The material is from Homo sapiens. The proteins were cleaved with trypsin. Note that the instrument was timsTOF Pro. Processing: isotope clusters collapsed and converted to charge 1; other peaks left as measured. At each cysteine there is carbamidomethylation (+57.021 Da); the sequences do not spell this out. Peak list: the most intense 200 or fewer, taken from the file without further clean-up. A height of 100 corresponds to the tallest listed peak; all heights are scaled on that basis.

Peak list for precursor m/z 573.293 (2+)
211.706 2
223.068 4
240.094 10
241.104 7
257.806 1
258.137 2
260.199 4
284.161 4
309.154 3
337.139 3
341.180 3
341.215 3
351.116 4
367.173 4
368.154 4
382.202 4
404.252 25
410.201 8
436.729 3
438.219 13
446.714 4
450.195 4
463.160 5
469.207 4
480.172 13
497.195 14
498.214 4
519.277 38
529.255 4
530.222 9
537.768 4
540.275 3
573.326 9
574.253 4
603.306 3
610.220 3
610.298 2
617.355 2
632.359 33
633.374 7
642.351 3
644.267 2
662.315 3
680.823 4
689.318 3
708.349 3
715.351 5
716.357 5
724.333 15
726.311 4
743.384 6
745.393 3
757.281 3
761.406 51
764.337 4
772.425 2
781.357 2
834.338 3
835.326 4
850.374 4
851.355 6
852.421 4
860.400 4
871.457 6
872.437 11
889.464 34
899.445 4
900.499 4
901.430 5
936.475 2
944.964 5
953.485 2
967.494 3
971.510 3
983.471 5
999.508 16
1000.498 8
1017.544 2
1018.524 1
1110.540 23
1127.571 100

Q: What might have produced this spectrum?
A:
1. QQQELDGSLK (prob. 99%)

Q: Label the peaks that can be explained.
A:
240.094 b2-NH3
260.199 y2
367.173 b3-H2O
368.154 b3-NH3
404.252 y4
436.729 y8-NH3 2+
497.195 b4-NH3
519.277 y5
632.359 y6
724.333 b6-H2O
743.384 y7-H2O
761.406 y7
781.357 b7-H2O
871.457 y8-H2O
872.437 y8-NH3
889.464 y8
999.508 y9-H2O
1000.498 y9-NH3

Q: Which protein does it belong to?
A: STE20-like serine/threonine-protein kinase (SLK, Q9H2G2), residues 967 to 976.

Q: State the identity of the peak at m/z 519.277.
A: The ion at m/z 519.277 is y5, corresponding to the last 5 residues (DGSLK), charge 1+.